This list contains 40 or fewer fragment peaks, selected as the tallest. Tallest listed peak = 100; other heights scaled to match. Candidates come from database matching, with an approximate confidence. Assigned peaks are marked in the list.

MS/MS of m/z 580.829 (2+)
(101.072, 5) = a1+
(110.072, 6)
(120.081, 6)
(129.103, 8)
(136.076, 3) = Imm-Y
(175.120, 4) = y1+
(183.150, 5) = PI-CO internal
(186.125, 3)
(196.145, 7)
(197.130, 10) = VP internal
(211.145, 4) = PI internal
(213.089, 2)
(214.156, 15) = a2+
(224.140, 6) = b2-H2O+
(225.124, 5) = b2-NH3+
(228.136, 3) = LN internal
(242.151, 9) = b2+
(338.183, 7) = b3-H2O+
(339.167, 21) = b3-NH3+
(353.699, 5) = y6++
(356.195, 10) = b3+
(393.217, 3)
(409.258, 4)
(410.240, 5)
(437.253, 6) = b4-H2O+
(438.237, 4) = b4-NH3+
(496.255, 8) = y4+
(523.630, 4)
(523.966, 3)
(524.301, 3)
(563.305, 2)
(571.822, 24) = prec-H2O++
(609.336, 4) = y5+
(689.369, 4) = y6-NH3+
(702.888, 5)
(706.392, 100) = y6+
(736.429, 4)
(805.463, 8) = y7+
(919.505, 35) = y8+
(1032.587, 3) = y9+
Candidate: QLNVPIYGTR
Chance of being right: 99%
Mods: none | Calculated monoisotopic mass: 1159.6350 Da | Intensity explained: 83% | Bond coverage: 7 of 9 | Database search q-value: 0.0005

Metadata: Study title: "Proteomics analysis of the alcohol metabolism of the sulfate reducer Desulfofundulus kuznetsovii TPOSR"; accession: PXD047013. Sample source (organism): Desulfofundulus sp. TPOSR. Conditions of this sample: strain: TPOSR (DSM 110707); genome: GCF_011393055.1; material: cells; treatment: methanol (20 mM) as electron donor; time: mid-exponential phase. The proteins were cleaved with trypsin. Tandem mass spectra were obtained on Orbitrap Exploris 480 by means of HCD fragmentation.